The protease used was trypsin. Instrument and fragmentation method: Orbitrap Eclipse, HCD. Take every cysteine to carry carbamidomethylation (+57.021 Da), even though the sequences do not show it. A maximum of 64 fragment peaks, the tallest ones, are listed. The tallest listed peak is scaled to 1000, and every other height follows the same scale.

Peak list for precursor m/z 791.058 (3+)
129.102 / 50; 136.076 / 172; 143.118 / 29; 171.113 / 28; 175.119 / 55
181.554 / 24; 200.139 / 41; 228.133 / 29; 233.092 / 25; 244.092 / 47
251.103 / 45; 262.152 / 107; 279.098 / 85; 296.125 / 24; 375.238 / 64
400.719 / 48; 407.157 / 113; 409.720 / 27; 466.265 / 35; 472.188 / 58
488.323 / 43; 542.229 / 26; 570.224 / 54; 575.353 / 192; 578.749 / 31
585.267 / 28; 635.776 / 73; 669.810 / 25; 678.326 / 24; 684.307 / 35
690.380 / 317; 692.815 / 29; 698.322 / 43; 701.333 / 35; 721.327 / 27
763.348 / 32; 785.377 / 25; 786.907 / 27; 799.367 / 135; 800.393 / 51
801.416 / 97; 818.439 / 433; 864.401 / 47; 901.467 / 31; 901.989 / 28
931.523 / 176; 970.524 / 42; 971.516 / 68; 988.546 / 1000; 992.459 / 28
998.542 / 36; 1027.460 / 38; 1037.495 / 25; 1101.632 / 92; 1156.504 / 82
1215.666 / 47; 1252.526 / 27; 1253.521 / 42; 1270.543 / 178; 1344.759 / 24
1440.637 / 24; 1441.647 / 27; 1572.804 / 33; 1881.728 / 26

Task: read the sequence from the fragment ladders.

For precursor m/z 791.058 and charge 3+: neutral mass 2370.152 Da.

Reading the y ions from the C-terminus, with water plus a proton (19.018) as the start:
y1 175.119: +156.101 = R
y2 262.152: +87.033 = S
y3 375.238: +113.086 = L/I
y4 488.323: +113.085 = L/I
y5 575.353: +87.030 = S
y6 690.380: +115.027 = D
y7 818.439: +128.059 = Q
y8 931.523: +113.084 = L/I
y9 988.546: +57.023 = G
y10 1101.632: +113.086 = L/I
y11 1215.666: +114.034 = N
y ion 1572.804: +357.138 = an open gap
Step from the last y ion to MH+: 798.36 = an open gap

Beginning at a proton (1.007), read the b ions from the N-terminus:
b2 279.098: +278.091 = possibly D + Y, or F + M, or M + M(+15.99)
b3 407.157: +128.059 = Q
b4 570.224: +163.067 = Y
b5 698.322: +128.098 = K
b6 799.367: +101.045 = T
b8 1027.460: +228.093 = possibly D + L/I, or E + V, or M + P, or N + N
b9 1156.504: +129.044 = E
b10 1270.543: +114.039 = N
b12 1440.637: +170.094 = possibly A + V, or G + L/I

Reading, N- to C-terminus: {278.091}QYKT{228.093}ENLGLQDSLLSR (unresolved stretches are given as masses). Each L may be isoleucine.

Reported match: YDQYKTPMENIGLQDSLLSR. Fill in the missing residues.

278.091 = YD (calculated 278.090)
228.093 = PM (calculated 228.093)
Total: 2370.153 Da calculated, 2370.152 Da from the precursor.

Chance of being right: 99%
Labelled peaks: 136.08: imm Y; 143.12: IG-CO internal; 171.11: IG internal; 175.12: y1; 200.14: NI-CO internal; 228.13: NI internal; 244.09: DQ internal; 251.10: a2; 262.15: y2; 279.10: b2; 375.24: y3; 400.72: y7-H2O^2+; 407.16: b3; 409.72: y7^2+; 466.27: y8^2+; 472.19: PMEN internal; 488.32: y4; 542.23: a4; 570.22: b4; 575.35: y5; 578.75: b9^2+; 635.78: b10^2+; 690.38: y6; 698.32: b5; 785.38: parent-NH3^3+; 786.91: y14^2+; 799.37: b6; 801.42: y7-NH3; 818.44: y7; 931.52: y8; 970.52: y9-H2O; 971.52: y9-NH3; 988.55: y9; 1027.46: b8; 1101.63: y10; 1156.50: b9; 1215.67: y11; 1252.53: b10-H2O; 1253.52: b10-NH3; 1270.54: b10; 1440.64: b12; 1441.65: b12 13C; 1572.80: y14